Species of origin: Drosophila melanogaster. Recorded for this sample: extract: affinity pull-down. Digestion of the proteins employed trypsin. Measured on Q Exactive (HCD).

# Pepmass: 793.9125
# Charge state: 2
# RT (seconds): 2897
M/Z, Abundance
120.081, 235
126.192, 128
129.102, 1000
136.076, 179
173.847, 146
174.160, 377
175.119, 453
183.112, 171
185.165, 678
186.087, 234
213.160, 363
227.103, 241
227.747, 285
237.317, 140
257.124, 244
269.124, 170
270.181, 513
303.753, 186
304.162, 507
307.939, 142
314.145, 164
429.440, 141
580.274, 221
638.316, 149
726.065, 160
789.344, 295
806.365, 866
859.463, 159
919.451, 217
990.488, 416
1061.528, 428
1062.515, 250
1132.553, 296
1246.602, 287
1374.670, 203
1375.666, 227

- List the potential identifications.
  IVGANAAALPEFEER
Conf.: very high

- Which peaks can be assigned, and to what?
  y6 at 806.365, a2 at 185.165, b3 at 270.181, y2 at 304.162, y1 at 175.119, y9 at 1061.528, y8 at 990.488, b2 at 213.160, y10 at 1132.553, y6-NH3 at 789.344, y11 at 1246.602, int. ANA at 257.124, int. PE at 227.103, immonium F at 120.081, int. AN at 186.087, y13 iso1 at 1375.666, y4 at 580.274, y7 at 919.451, y13 at 1374.670, int. GANA at 314.145